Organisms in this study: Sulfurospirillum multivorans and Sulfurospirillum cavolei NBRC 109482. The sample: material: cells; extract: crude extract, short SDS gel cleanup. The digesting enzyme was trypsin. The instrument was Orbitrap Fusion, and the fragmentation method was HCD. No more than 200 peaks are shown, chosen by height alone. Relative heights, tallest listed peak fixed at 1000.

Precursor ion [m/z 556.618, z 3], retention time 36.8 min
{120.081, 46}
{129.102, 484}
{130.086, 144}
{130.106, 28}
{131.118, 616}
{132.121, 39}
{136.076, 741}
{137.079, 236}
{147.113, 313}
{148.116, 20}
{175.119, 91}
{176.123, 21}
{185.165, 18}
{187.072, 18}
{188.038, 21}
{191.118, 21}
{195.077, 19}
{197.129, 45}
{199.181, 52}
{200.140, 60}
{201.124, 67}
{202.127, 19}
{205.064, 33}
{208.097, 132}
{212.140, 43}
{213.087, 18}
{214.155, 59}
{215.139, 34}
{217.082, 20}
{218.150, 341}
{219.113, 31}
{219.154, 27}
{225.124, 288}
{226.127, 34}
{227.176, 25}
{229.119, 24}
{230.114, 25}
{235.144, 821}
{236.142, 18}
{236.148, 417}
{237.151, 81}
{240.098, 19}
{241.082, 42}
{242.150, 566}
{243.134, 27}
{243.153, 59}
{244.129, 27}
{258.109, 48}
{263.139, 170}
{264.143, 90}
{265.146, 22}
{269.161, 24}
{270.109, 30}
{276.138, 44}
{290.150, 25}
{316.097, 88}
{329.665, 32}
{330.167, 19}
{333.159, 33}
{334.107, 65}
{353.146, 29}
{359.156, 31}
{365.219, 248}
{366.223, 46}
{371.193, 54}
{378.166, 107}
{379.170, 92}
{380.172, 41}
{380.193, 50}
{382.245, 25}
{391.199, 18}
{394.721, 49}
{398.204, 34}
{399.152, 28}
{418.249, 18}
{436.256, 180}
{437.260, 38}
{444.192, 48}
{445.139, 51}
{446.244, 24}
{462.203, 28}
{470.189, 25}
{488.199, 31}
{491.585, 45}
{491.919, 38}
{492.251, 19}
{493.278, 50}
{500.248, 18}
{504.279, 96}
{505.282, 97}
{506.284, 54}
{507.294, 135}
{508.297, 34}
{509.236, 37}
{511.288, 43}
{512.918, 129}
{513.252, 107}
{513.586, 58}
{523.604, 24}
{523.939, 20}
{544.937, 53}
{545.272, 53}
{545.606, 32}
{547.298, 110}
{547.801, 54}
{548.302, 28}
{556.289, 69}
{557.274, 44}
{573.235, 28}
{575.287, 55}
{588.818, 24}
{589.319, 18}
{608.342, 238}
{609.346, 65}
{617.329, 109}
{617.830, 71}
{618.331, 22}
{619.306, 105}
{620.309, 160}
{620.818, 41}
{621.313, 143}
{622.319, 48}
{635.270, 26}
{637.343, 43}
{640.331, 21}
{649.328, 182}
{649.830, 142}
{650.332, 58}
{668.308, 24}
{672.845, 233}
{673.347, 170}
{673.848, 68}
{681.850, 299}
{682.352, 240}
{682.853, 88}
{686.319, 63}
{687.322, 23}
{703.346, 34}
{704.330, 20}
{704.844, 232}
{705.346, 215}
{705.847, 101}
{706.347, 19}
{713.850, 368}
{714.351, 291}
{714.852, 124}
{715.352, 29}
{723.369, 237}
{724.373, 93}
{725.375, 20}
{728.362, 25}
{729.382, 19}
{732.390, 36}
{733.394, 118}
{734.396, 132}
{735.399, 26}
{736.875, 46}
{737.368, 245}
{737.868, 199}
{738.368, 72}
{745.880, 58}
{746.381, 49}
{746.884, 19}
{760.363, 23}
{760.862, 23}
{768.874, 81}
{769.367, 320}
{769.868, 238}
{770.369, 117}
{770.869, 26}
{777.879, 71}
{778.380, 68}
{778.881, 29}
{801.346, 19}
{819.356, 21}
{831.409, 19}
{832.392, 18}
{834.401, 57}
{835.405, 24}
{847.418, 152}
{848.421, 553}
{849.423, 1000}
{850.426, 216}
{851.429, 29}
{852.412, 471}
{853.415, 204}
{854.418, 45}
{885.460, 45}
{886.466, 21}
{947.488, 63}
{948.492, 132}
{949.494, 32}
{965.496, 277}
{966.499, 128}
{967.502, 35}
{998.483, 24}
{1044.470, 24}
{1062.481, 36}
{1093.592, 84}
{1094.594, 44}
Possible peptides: {"LQEGM[Oxidation]KIEDTAAFAK": "99%"}
Matched intensity: 48%
Cleavages seen: 13 of 14
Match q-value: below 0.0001
Neutral mass: 1666.832 Da
Residues the ladder does not order: G4-M5
Assignments: 120.081 (F immonium), 129.102 (y1-H2O), 130.086 (y1-NH3), 130.106 (y1-H2O M+1), 147.113 (y1), 148.116 (y1 M+1), 200.140 (y2-H2O), 201.124 (y2-NH3), 202.127 (y2-NH3 M+1), 214.155 (a2), 218.150 (y2), 219.154 (y2 M+1), 225.124 (b2-NH3), 226.127 (b2-NH3 M+1), 242.150 (b2), 243.153 (b2 M+1), 244.129 (internal TAA), 290.150 (internal AAF), 316.097 (internal EGM[Oxidation]-H2O), 333.159 (internal GM[Oxidation]K), 334.107 (internal EGM[Oxidation]), 359.156 (internal DTAA), 365.219 (y3), 366.223 (y3 M+1), 371.193 (b3), 391.199 (internal TAAF), 418.249 (y4-H2O), 436.256 (y4), 437.260 (y4 M+1), 446.244 (internal GM[Oxidation]KI), 462.203 (internal EGM[Oxidation]K), 507.294 (y5), 508.297 (y5 M+1), 547.298 (y10++), 547.801 (y10++ M+1), 548.302 (y10++ M+2), 608.342 (y6), 609.346 (y6 M+1), 617.329 (y12-CH4SO++), 617.830 (y12-CH4SO++ M+1), 618.331 (y12-CH4SO++ M+2), 649.328 (y12++), 649.830 (y12++ M+1), 650.332 (y12++ M+2), 681.850 (y13-CH4SO++), 682.352 (y13-CH4SO++ M+1), 682.853 (y13-CH4SO++ M+2), 686.319 (b6-NH3), 687.322 (b6-NH3 M+1), 703.346 (b6), 704.844 (y13-H2O++), 705.346 (y13-H2O++ M+1), 705.847 (y13-H2O++ M+2), 706.347 (y13-H2O++ M+3), 713.850 (y13++), 714.351 (y13++ M+1), 714.852 (y13++ M+2), 715.352 (y13++ M+3), 723.369 (y7), 724.373 (y7 M+1), 725.375 (y7 M+2), 745.880 (y14-CH4SO++), 746.381 (y14-CH4SO++ M+1), 746.884 (y14-CH4SO++ M+2), 768.874 (y14-H2O++), 769.367 (y14-NH3++), 769.868 (y14-NH3++ M+1), 770.369 (y14-NH3++ M+2), 770.869 (y14-NH3++ M+3), 777.879 (y14++), 778.380 (y14++ M+1), 778.881 (y14++ M+2), 834.401 (y8-H2O), 835.405 (y8-H2O M+1), 852.412 (y8), 853.415 (y8 M+1), 854.418 (y8 M+2), 947.488 (y9-H2O), 965.496 (y9), 966.499 (y9 M+1), 967.502 (y9 M+2), 1093.592 (y10), 1094.594 (y10 M+1)
Probable second peptide in the scan: YVDIDTVER (2+), giving 175.119 (y1), 263.139 (b2), 378.166 (b3), 504.279 (y4), 619.306 (y5), 732.390 (y6), 847.418 (y7)